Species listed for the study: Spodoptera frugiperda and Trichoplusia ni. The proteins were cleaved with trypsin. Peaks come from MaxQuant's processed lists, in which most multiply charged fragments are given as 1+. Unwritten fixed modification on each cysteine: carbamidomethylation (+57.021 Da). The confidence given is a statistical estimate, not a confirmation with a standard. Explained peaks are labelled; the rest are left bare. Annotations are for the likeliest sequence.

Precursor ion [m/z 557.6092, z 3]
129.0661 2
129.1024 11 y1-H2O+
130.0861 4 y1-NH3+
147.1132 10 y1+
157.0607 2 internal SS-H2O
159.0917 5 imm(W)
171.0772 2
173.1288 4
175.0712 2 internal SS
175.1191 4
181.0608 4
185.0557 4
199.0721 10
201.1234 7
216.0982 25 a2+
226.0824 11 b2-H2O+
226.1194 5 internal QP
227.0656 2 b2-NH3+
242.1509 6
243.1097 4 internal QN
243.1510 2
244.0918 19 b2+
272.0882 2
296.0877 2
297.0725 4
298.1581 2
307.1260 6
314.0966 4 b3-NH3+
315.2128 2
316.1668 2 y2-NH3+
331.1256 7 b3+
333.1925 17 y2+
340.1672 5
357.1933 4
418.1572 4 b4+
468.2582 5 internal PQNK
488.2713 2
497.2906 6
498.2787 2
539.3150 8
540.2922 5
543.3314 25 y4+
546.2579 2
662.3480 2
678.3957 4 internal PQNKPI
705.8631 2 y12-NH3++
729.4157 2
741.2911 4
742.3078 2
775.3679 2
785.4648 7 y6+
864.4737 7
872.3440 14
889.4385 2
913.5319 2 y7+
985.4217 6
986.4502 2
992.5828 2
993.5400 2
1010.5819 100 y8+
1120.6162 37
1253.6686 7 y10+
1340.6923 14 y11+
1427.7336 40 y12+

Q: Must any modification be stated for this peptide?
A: No, nothing to report.

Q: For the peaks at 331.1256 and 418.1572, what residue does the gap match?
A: The match is serine (S): gap 87.0316, residue mass 87.0320.

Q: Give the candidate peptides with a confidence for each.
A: NESSDQPQNKPIWK (confident, 99%)

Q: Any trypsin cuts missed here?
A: No.